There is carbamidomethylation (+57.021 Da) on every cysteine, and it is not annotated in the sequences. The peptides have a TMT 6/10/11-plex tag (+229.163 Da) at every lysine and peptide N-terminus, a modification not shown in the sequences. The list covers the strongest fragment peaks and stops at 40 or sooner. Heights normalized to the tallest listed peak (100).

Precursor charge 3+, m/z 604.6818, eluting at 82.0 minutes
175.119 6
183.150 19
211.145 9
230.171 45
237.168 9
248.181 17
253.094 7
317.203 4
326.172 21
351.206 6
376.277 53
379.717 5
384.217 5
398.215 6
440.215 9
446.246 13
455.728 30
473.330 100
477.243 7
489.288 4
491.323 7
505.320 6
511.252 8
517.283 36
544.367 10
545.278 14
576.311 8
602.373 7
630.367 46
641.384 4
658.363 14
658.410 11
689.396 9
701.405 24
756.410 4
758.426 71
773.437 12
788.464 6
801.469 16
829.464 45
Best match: SEALAGAPLDNAPK (0.99)
Modifications: only the fixed ones | Chemical formula: C74[13C]8H136N18[15N]2O25 | Calculated monoisotopic mass: 1811.0195 Da | Precursor error: +2.3 ppm | Intensity explained: 79% | Backbone bonds with an ion: 12 of 13 | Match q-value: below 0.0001 | Source protein: Large ribosomal subunit protein bL12m (Mrpl12, Q9DB15) | Precursor neutral mass: 1811.024 Da | Stretches of unproven order: P8-L9
Peak labels: {"183.15": "int PL-CO", "211.15": "int PL", "230.17": "whole tag", "237.17": "y2++", "317.20": "b1", "326.17": "int PLD", "376.28": "y1", "440.22": "int PLDN", "446.25": "b2", "473.33": "y2", "489.29": "a3", "511.25": "int PLDNA", "517.28": "b3", "544.37": "y3", "602.37": "a4", "630.37": "b4", "641.38": "y4-NH3", "658.41": "y4", "701.41": "b5", "756.41": "y5-NH3", "758.43": "b6", "773.44": "y5", "801.47": "a7", "829.46": "b7"}

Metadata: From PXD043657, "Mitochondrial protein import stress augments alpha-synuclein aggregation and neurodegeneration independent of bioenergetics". This sample is of Mus musculus origin. Sample details: material: spinal cord, Triton X-100 insoluble fraction; extract: 0.5% Triton X-100 insoluble fraction. The peptides result from digestion with trypsin. The mass spectrometer used for acquisition was Orbitrap Fusion Lumos.